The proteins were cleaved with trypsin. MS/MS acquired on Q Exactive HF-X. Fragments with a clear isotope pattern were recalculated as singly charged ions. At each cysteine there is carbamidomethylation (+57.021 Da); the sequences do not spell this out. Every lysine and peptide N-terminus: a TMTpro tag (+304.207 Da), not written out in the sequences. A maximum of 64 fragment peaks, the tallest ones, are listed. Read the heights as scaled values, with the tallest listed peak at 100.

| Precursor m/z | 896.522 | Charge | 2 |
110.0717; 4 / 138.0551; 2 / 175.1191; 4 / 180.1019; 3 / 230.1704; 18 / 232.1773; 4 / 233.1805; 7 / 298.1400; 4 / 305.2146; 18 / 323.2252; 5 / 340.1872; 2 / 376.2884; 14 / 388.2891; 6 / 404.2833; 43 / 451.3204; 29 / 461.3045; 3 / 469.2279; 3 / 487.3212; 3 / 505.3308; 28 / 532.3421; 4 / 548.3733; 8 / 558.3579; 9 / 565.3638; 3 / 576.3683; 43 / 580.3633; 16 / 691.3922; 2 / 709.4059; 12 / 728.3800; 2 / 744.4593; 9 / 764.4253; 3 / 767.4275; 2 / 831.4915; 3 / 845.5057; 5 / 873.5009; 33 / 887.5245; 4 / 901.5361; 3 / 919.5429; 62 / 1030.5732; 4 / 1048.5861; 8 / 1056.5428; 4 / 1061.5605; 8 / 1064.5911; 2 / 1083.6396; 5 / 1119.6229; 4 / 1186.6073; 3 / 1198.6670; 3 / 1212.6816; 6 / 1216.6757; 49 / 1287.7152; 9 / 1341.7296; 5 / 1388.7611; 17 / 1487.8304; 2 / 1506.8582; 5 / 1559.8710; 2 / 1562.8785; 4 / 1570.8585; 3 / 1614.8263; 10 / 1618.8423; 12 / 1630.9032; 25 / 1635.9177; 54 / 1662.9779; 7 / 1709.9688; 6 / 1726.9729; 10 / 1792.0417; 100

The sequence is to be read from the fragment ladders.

Precursor m/z 896.522 at 2+ works out to 1791.029 Da neutral mass.

Stepping through the y ions from the C-terminus, beginning from water plus a proton (19.018):
y1 451.3204: +432.3026 = K(+304.21)
y2 580.3633: +129.0429 = E
y3 709.4059: +129.0426 = E
y5 919.5429: +210.1370 = a mass that would fit L/I + P
y6 1048.5861: +129.0432 = E
y7 1119.6229: +71.0368 = A
y8 1216.6757: +97.0528 = P
y9 1287.7152: +71.0395 = A
y10 1388.7611: +101.0459 = T
Interval from the last y ion to the full peptide (MH+): 403.28 = V with the terminal +304.21

b series, read from the N-terminus, beginning at a proton (1.007):
b1 404.2833: +403.2760 = V with the terminal +304.21
b2 505.3308: +101.0475 = T
b3 576.3683: +71.0375 = A
b5 744.4593: +168.0910 = a mass that would fit A + P
b6 873.5009: +129.0416 = E
b8 1083.6396: +210.1387 = a mass that would fit L/I + P
b9 1212.6816: +129.0420 = E
b10 1341.7296: +129.0480 = E
Spacing between the final b ion and MH+ minus water: 432.30 = K(+304.21)

Combined: VTAPAE[210.1387 Da]EEK. These steps give only the mass of each gap.

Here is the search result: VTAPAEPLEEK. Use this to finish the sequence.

210.1387 = PL (calculated 210.137)
The whole peptide comes to 1791.028 Da, against 1791.029 measured.

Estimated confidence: 99%
Peak assignments: y1 451.3204 | y2 580.3633 | y3 709.4059 | y5 919.5429 | y6 1048.5861 | y7 1119.6229 | y8 1216.6757 | y9 1287.7152 | y10 1388.7611 | b1 404.2833 | b2 505.3308 | b3 576.3683 | b5 744.4593 | b6 873.5009 | b8 1083.6396 | b9 1212.6816 | b10 1341.7296 | y3-H2O 691.3922 | y5-H2O 901.5361 | y6-H2O 1030.5732 | y8-H2O 1198.6670 | b2-H2O 487.3212 | b3-H2O 558.3579 | a1 376.2884 | a3 548.3733 | a6 845.5057 | parent-H2O++ 887.5245 | parent 1792.0417 | PAE internal 298.1400 | EPL internal 340.1872 | EPLE internal 469.2279 | cleaved tag 305.2146